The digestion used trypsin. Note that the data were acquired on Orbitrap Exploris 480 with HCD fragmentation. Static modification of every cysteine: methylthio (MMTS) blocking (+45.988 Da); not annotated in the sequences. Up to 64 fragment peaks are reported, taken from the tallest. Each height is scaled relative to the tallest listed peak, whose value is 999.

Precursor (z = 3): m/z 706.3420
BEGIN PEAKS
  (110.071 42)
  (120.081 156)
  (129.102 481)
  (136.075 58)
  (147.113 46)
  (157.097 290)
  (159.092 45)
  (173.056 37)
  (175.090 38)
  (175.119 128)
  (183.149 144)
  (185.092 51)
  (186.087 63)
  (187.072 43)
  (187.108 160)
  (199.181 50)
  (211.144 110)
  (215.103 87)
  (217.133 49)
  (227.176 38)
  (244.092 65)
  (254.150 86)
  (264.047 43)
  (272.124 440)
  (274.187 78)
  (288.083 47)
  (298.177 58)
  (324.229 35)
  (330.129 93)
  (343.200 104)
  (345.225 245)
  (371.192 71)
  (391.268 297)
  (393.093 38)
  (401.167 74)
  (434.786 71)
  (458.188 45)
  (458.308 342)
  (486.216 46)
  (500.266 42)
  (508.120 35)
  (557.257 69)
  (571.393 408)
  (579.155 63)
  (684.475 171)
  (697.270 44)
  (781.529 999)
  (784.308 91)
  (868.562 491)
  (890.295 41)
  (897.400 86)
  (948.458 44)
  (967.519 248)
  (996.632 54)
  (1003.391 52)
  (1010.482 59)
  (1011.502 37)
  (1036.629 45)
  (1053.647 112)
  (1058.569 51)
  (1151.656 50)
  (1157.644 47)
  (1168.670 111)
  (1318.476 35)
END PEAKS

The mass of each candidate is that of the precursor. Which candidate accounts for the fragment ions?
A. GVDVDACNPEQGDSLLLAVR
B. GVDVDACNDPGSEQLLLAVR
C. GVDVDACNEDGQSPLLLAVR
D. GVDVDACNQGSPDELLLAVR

Pick C, GVDVDACNEDGQSPLLLAVR.

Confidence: confident, 99%
Fragment ions:
mz,ion
175.119,y1 +R
274.187,y2 +V
345.225,y3 +A
458.308,y4 +L
571.393,y5 +L
684.475,y6 +L
781.529,y7 +P
391.268,y7^2
868.562,y8 +S
434.786,y8^2
1053.647,y10 +GQ
1168.670,y11 +D
157.097,b2 +GV
272.124,b3 +D
371.192,b4 +V
486.216,b5 +D
557.257,b6 +A
1318.476,b13-H2O
129.102,a2
343.200,a4
173.056,internal DG
183.149,internal PL-CO
185.092,internal SP
186.087,internal GQ
187.072,internal DA
187.108,internal VD-CO
199.181,internal LL-CO
211.144,internal PL
215.103,internal VD
227.176,internal LL
244.092,internal NE
264.047,internal CN
298.177,internal SPL
324.229,internal PLL
330.129,internal DVD
393.093,internal CNE
401.167,internal DVDA
508.120,internal CNED